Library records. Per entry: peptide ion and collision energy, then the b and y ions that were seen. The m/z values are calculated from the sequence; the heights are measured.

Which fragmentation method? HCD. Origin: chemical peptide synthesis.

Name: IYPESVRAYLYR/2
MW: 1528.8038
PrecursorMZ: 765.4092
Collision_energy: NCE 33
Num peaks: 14
175.119 80 y1
277.155 25 b2
338.182 7 y2
514.288 50 y8++
540.280 9 b9++
627.336 100 y10++
685.367 21 y5
708.867 33 y11++
845.452 10 b7
916.489 19 b8
1079.552 12 b9
1192.636 11 b10
1253.664 20 y10
1355.699 21 b11

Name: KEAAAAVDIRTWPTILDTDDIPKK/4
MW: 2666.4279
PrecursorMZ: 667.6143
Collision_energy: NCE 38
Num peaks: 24
147.113 20 y1
258.145 7 b2
275.208 12 y2
329.182 10 b3
372.261 100 y3
400.219 7 b4
408.727 3 y7++
471.256 14 b5
485.345 16 y4
513.291 4 b10++
542.293 23 b6
563.814 7 b11++
600.372 9 y5
641.362 8 b7
656.854 27 b12++
705.380 4 b13++
715.398 11 y6
755.904 29 b14++
756.389 36 b8
812.446 6 b15++
816.446 15 y7
931.473 24 y8
956.531 3 y16++
1044.557 14 y9

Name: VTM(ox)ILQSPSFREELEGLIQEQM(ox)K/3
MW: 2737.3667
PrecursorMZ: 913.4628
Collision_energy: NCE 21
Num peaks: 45
147.113 4 y1
201.123 6 b2
294.148 6 y2
348.159 27 b3
396.700 1 y6++
422.207 6 y3
453.242 1 y7++
461.243 39 b4
481.752 3 y8++
551.249 14 y4
574.327 45 b5
602.816 3 y10++
638.840 3 b11++
679.308 28 y5
702.385 29 b6
767.882 10 b13++
789.417 24 b7
792.392 29 y6
809.909 6 y13++
824.424 13 b14++
883.443 3 y14++
886.470 7 b8
888.945 22 b15++
905.476 9 y7
917.456 20 b16++
926.959 2 y15++
962.498 27 y8
973.502 1 b9
973.998 29 b17++
975.485 77 y16++
1019.002 94 y17++
1030.540 20 b18++
1083.031 100 y18++
1091.540 11 y9
1094.570 10 b19++
1120.571 1 b10
1139.573 67 y19++
1159.091 6 b20++
1196.115 33 y20++
1204.624 6 y10
1223.120 2 b21++
1269.633 14 y21++
1296.638 5 b22++
1534.757 2 b13
1647.841 1 b14

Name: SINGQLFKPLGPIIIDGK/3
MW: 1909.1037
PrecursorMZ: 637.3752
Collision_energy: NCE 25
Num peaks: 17
147.113 4 y1
201.123 21 b2
204.134 3 y2
315.166 4 b3
378.237 7 y7++
432.245 3 y4
511.816 12 y10++
545.329 5 y5
575.863 7 y11++
649.398 10 y12++
705.940 14 y13++
755.466 4 y7
769.969 6 y14++
798.480 25 y15++
812.488 5 y8
855.501 100 y16++
1022.624 18 y10

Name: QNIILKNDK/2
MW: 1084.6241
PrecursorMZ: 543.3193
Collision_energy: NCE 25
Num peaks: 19
147.113 36 y1
243.109 56 b2
262.140 12 y2
356.193 46 b3
365.727 7 y6++
376.183 31 y3
422.269 11 y7++
469.277 18 b4
470.267 8 b8++
479.290 19 y8++
504.278 51 y4
582.361 5 b5
617.362 90 y5
710.456 1 b6
730.446 100 y6
824.499 1 b7
843.530 54 y7
939.526 13 b8
957.573 10 y8

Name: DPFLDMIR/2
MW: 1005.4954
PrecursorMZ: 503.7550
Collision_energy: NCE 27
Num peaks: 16
175.119 8 y1
213.087 35 b2
288.203 4 y2
324.181 1 y5++
360.155 46 b3
397.715 9 y6++
419.243 20 y3
446.241 54 y7++
473.239 11 b4
534.270 100 y4
588.266 3 b5
647.354 85 y5
719.307 2 b6
794.423 65 y6
832.391 1 b7
891.476 1 y7

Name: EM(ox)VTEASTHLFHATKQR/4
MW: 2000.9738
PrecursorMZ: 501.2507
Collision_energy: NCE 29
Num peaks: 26
175.119 10 y1
277.085 9 b2
302.182 8 y5++
303.178 5 y2
370.712 6 y6++
379.881 7 y9+++
413.563 6 y10+++
431.272 4 y3
442.574 12 y11+++
444.246 9 y7++
466.253 36 y12+++
500.788 63 y8++
509.267 22 y13+++
532.320 19 y4
542.950 100 y14+++
569.317 18 y9++
575.973 54 y15+++
603.357 11 y5
619.841 17 y10++
663.357 36 y11++
698.876 79 y12++
740.416 4 y6
763.397 42 y13++
813.921 32 y14++
887.485 6 y7
1000.569 3 y8